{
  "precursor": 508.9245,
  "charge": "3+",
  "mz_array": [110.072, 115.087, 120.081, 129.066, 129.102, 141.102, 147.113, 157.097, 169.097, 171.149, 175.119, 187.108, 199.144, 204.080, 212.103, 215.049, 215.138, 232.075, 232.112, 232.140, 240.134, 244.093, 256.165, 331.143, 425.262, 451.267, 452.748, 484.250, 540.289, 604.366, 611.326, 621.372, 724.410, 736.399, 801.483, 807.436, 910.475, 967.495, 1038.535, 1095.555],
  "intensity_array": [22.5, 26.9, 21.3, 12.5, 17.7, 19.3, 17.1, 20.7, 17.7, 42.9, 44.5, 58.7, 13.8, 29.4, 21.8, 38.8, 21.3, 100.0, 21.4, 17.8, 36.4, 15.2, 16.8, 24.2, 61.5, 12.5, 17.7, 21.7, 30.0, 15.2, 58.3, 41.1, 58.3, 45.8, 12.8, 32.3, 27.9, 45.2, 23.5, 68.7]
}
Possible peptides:
* AC(+57.02)VVGAGGELADHLR, probability 0.99
Formula: C63H105N21O21S
Precursor error: +0.1 ppm
Cleavages seen: 11 of 14
Stretches of unproven order: A1-C2, G8-E9, H13-L14
Fragment assignments:
  110.072 Imm-H
  129.066 internal GA
  129.102 internal VG-CO
  157.097 internal VG
  171.149 internal VV-CO
  175.119 y1
  199.144 internal VV
  204.080 a2
  232.075 b2
  244.093 internal GGE
  256.165 internal VVG
  331.143 b3
  425.262 y3
  484.250 y9++
  540.289 y4
  611.326 y5
  724.410 y6
  910.475 y8
  967.495 y9
  1038.535 y10
  1095.555 y11

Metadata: The study's record names Spodoptera frugiperda and Trichoplusia ni. Conditions of this sample: strain: Sf21; material: cells; extract: tryptic peptides, high pH reversed-phase prefractionated; method: MaxQuant Andromeda peak list, HCD FTMS. Protease: trypsin. Charge deconvolution was applied to those fragments whose charge was readable.